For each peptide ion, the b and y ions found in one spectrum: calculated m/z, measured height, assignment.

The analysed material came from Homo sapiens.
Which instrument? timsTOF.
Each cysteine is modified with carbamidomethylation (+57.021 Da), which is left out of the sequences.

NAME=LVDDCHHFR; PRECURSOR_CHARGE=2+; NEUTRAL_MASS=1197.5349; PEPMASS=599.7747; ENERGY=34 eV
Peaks
986.390 100 "y7" | 871.363 93 "y6" | 322.187 89 "y2" | 1085.458 88 "y8" | 328.187 72 "b3" | 740.303 72 "b6" |
756.336 60 "y5" | 459.246 45 "y3" | 596.305 35 "y4"
END

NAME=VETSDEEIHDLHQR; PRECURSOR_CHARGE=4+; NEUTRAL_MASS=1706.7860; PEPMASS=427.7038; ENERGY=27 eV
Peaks
805.406 100 "y6" | 588.791 95 "y9²⁺" | 403.207 84 "y6²⁺" | 689.821 84 "y11²⁺" | 524.270 81 "y8²⁺" | 703.315 70 "b12²⁺" |
646.305 69 "y10²⁺" | 668.347 69 "y5" | 553.320 59 "y4" | 440.236 41 "y3" | 918.490 33 "y7" | 303.178 32 "y2" |
740.345 26 "y12²⁺"
END

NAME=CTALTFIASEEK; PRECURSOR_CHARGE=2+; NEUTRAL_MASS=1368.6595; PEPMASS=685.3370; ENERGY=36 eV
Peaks
262.086 100 "b2" | 694.323 74 "b6" | 333.123 71 "b3" | 823.420 70 "y7" | 1037.551 66 "y9" | 492.230 61 "y4" |
563.267 60 "y5" | 807.407 49 "b7" | 924.467 43 "y8" | 446.207 34 "b4" | 1108.589 26 "y10" | 676.351 12 "y6"
END

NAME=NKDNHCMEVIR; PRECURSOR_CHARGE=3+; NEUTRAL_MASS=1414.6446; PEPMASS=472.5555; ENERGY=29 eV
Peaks
387.271 100 "y3" | 807.385 100 "y6" | 647.354 97 "y5" | 529.747 94 "y8²⁺" | 472.726 92 "y7²⁺" | 587.261 81 "y9²⁺" |
472.215 70 "b4" | 651.308 55 "y10²⁺" | 516.314 36 "y4" | 609.274 35 "b5" | 1058.487 14 "y8"
END

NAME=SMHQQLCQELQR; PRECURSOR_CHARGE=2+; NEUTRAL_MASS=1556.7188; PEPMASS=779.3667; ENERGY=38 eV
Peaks
484.197 100 "b4" | 612.256 99 "b5" | 356.139 92 "b3" | 1074.536 80 "y8" | 833.393 68 "y6" | 1255.556 67 "b10" |
725.340 65 "b6" | 1202.595 59 "y9" | 946.477 53 "y7" | 673.363 43 "y5" | 545.304 33 "y4" | 1339.654 25 "y10"
END